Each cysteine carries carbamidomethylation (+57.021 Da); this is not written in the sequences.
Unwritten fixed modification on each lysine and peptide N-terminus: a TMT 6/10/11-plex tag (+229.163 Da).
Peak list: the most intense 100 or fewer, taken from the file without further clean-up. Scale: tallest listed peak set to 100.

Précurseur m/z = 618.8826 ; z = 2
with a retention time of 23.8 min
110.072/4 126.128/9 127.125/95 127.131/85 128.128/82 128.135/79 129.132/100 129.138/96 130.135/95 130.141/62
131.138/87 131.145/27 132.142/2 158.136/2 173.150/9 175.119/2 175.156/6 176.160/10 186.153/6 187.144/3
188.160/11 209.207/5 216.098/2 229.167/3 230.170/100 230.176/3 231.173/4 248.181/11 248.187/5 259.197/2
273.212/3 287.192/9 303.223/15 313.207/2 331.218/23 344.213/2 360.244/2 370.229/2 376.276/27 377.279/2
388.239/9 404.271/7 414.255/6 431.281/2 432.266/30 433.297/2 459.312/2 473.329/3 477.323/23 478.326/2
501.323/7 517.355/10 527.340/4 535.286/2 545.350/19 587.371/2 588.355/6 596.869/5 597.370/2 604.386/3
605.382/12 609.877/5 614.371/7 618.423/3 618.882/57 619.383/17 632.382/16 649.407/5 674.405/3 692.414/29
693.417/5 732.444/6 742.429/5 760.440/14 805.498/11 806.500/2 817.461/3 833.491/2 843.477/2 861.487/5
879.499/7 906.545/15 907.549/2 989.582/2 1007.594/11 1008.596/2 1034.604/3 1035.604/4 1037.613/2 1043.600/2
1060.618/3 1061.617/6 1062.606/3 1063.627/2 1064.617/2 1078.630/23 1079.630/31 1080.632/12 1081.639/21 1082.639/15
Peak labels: y1 +K (376.28), y2 +T (477.32), y3 +Q (605.38), y4 +S (692.41), y5 +L (805.50), y6 +T (906.55), b1 +T (331.22), b2 +T (432.27), b3 +L (545.35), b4 +S (632.38), b5 +Q (760.44), b6 +T (861.49), y2-H2O (459.31), y3-H2O (587.37), y3-NH3 (588.36), y4-H2O (674.41), b2-H2O (414.26), b3-H2O (527.34), b4-H2O (614.37), b5-H2O (742.43), b6-H2O (843.48), a1 (303.22), a2 (404.27), a3 (517.36), a4 (604.39), a5 (732.44), a6 (833.49), precursor-H2O²⁺ (609.88), precursor²⁺ (618.88), internal SQ (216.10), whole tag (230.17), reporter ion (126.13), reporter ion (127.13), reporter ion (127.13), reporter ion (128.13), reporter ion (128.14), reporter ion (129.13), reporter ion (129.14), reporter ion (130.14), reporter ion (130.14), reporter ion (131.14), reporter ion (131.15), reporter ion isotope (132.14), whole tag isotope (231.17), y1 isotope (377.28), y2 isotope (478.33), precursor²⁺ isotope (619.38), y4 isotope (693.42), y5 isotope (806.50), y6 isotope (907.55)
Match: TTLSQTK (firm)
PTMs: only the fixed ones | Elemental formula: C48[13C]8H99N11[15N]2O17 | Calculated monoisotopic mass: 1235.7491 Da | Mass error: +1.3 ppm | Explained intensity: 82% | From protein: Unconventional myosin-Ib (MYO1B, O43795) | Protein positions: 1080-1086 | Species: Homo sapiens

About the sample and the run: The sample was prepared from Homo sapiens. Sample details: run type: fraction series; material: cells; fraction: 6. The protease here was trypsin. Fragmentation by HCD; spectra measured on Q Exactive HF.